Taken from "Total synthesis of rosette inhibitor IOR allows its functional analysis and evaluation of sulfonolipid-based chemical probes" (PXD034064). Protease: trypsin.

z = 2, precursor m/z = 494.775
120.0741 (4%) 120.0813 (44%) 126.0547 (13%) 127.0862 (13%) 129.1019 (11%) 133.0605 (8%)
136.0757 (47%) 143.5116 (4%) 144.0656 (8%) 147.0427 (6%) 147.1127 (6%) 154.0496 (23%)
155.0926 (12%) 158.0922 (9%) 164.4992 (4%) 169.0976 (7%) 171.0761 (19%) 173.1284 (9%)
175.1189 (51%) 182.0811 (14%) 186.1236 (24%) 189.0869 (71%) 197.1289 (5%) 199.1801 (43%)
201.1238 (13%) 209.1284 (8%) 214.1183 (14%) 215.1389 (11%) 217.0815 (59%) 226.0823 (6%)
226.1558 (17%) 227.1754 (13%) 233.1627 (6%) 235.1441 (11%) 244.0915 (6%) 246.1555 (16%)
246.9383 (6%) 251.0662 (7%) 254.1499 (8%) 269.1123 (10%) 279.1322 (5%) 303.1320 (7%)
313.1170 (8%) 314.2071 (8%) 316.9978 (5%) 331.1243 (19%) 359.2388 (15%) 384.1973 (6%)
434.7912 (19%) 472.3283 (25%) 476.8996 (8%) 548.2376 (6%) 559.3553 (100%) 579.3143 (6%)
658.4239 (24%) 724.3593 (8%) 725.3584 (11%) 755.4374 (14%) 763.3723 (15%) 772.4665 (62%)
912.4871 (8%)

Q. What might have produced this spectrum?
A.
* SENVSLLAR (0.99)

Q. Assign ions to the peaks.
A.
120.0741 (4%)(?) 120.0813 (44%)(?) 126.0547 (13%)(?) 127.0862 (13%)(?) 129.1019 (11%)(?) 133.0605 (8%)(?)
136.0757 (47%)(?) 143.5116 (4%)(?) 144.0656 (8%)(?) 147.0427 (6%)(?) 147.1127 (6%)(?) 154.0496 (23%)(?)
155.0926 (12%)(?) 158.0922 (9%)(y1-NH3) 164.4992 (4%)(?) 169.0976 (7%)(?) 171.0761 (19%)(?) 173.1284 (9%)(int. SL-CO)
175.1189 (51%)(y1) 182.0811 (14%)(?) 186.1236 (24%)(int. NV-CO) 189.0869 (71%)(a2) 197.1289 (5%)(?) 199.1801 (43%)(int. LL-CO)
201.1238 (13%)(int. SL) 209.1284 (8%)(?) 214.1183 (14%)(int. NV) 215.1389 (11%)(?) 217.0815 (59%)(b2) 226.0823 (6%)(int. EN-H2O)
226.1558 (17%)(?) 227.1754 (13%)(int. LL) 233.1627 (6%)(?) 235.1441 (11%)(?) 244.0915 (6%)(int. EN) 246.1555 (16%)(y2)
246.9383 (6%)(?) 251.0662 (7%)(?) 254.1499 (8%)(?) 269.1123 (10%)(?) 279.1322 (5%)(?) 303.1320 (7%)(a3)
313.1170 (8%)(b3-H2O) 314.2071 (8%)(int. SLL) 316.9978 (5%)(?) 331.1243 (19%)(b3) 359.2388 (15%)(y3) 384.1973 (6%)(?)
434.7912 (19%)(?) 472.3283 (25%)(y4) 476.8996 (8%)(?) 548.2376 (6%)(?) 559.3553 (100%)(y5) 579.3143 (6%)(?)
658.4239 (24%)(y6) 724.3593 (8%)(?) 725.3584 (11%)(?) 755.4374 (14%)(y7-NH3) 763.3723 (15%)(?) 772.4665 (62%)(y7)
912.4871 (8%)(?)

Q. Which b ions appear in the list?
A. b2 and b3.

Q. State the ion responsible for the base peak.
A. m/z 559.3553 is identified as y5, representing the last 5 residues (SLLAR), charge 1+.